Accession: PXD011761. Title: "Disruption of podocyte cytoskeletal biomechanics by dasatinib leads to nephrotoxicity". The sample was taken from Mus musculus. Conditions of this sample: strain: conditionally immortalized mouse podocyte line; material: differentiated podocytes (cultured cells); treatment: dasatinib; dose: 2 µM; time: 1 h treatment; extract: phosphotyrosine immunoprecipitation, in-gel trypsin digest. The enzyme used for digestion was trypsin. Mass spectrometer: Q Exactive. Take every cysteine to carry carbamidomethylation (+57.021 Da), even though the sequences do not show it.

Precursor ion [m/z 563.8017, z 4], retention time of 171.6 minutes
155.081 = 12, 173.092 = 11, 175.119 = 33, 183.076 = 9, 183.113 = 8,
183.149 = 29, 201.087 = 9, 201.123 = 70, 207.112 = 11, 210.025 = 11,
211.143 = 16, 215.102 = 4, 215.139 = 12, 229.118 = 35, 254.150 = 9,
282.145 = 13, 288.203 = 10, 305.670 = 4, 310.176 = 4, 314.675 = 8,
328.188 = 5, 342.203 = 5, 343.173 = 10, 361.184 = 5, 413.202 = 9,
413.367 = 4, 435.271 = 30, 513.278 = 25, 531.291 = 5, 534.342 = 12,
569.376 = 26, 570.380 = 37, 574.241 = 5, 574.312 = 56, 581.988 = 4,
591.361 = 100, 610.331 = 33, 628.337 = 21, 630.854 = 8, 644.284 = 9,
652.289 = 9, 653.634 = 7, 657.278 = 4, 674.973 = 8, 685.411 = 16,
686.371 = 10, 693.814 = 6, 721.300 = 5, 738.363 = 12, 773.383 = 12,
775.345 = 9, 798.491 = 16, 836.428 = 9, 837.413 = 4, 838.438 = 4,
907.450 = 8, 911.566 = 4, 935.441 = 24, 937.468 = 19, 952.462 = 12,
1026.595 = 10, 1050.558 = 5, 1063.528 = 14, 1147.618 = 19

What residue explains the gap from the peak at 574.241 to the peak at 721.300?
They sit 147.059 apart, and that matches phenylalanine (F) (residue mass 147.068).

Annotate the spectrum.
y1+ at 175.119, y2+ at 288.203, PISD internal at 413.202, y3+ at 435.271, y4+ at 534.342, b4+ at 574.241, y5+ at 591.361, b10-H2O++ at 628.337, b5+ at 721.300, b12++ at 738.363, a7+ at 907.450, b7+ at 935.441, b8+ at 1063.528

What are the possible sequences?
- ERCQFTLKPISDSVGVFLR (high)

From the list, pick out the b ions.
b4, b5, b7, b8 and b12.

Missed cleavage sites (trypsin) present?
It contains 1, located after R2.

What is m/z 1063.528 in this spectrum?
Ion b8+ is the peak at m/z 1063.528: the first 8 residues (ERCQFTLK), charge 1+.

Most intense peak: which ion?
The annotation at m/z 591.361 is y5+, which stands for the last 5 residues (GVFLR), charge 1+.